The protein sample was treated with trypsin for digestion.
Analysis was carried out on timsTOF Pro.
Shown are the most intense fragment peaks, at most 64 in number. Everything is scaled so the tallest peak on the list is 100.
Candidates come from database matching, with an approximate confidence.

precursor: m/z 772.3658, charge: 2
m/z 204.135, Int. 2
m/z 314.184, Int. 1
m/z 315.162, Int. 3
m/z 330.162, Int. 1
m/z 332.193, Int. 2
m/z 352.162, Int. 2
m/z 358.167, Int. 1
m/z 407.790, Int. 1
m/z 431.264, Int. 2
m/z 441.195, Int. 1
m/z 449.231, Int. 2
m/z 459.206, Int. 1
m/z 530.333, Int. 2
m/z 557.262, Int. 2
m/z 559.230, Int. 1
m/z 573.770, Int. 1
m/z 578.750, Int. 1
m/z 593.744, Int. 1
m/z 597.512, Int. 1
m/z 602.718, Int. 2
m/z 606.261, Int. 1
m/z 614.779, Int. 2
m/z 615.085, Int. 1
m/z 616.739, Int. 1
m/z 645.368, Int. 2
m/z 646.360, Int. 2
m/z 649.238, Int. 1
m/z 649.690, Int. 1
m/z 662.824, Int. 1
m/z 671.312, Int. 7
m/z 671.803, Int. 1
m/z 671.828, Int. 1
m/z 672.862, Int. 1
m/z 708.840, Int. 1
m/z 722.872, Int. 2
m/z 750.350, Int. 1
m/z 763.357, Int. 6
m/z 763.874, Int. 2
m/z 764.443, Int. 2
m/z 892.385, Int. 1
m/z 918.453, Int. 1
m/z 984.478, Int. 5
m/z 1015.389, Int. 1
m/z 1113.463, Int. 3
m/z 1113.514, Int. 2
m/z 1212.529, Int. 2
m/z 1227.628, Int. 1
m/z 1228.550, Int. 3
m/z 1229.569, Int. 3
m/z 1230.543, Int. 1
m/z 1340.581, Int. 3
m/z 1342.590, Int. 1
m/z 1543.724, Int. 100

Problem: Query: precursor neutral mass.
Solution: Result 1542.717 Da; calc: (m/z − 1.00728) × 2.

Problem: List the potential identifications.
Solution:
1. TTIDESDHDVVQGK (confidence 99%)

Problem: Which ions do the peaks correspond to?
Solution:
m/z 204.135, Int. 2 y2
m/z 314.184, Int. 1 y3-H2O
m/z 315.162, Int. 3 y3-NH3
m/z 330.162, Int. 1 ?
m/z 332.193, Int. 2 y3
m/z 352.162, Int. 2 int(HDV)
m/z 358.167, Int. 1 ?
m/z 407.790, Int. 1 ?
m/z 431.264, Int. 2 y4
m/z 441.195, Int. 1 ?
m/z 449.231, Int. 2 y8++
m/z 459.206, Int. 1 int(TIDE)
m/z 530.333, Int. 2 y5
m/z 557.262, Int. 2 y10++
m/z 559.230, Int. 1 ?
m/z 573.770, Int. 1 ?
m/z 578.750, Int. 1 ?
m/z 593.744, Int. 1 ?
m/z 597.512, Int. 1 ?
m/z 602.718, Int. 2 ?
m/z 606.261, Int. 1 y11-NH3++
m/z 614.779, Int. 2 y11++
m/z 615.085, Int. 1 ?
m/z 616.739, Int. 1 ?
m/z 645.368, Int. 2 y6
m/z 646.360, Int. 2 ?
m/z 649.238, Int. 1 ?
m/z 649.690, Int. 1 ?
m/z 662.824, Int. 1 ?
m/z 671.312, Int. 7 y12++
m/z 671.803, Int. 1 ?
m/z 671.828, Int. 1 ?
m/z 672.862, Int. 1 ?
m/z 708.840, Int. 1 ?
m/z 722.872, Int. 2 ?
m/z 750.350, Int. 1 ?
m/z 763.357, Int. 6 p-H2O++
m/z 763.874, Int. 2 ?
m/z 764.443, Int. 2 ?
m/z 892.385, Int. 1 ?
m/z 918.453, Int. 1 ?
m/z 984.478, Int. 5 y9
m/z 1015.389, Int. 1 ?
m/z 1113.463, Int. 3 b10
m/z 1113.514, Int. 2 y10
m/z 1212.529, Int. 2 b11
m/z 1227.628, Int. 1 ?
m/z 1228.550, Int. 3 y11
m/z 1229.569, Int. 3 ?
m/z 1230.543, Int. 1 ?
m/z 1340.581, Int. 3 b12
m/z 1342.590, Int. 1 ?
m/z 1543.724, Int. 100 p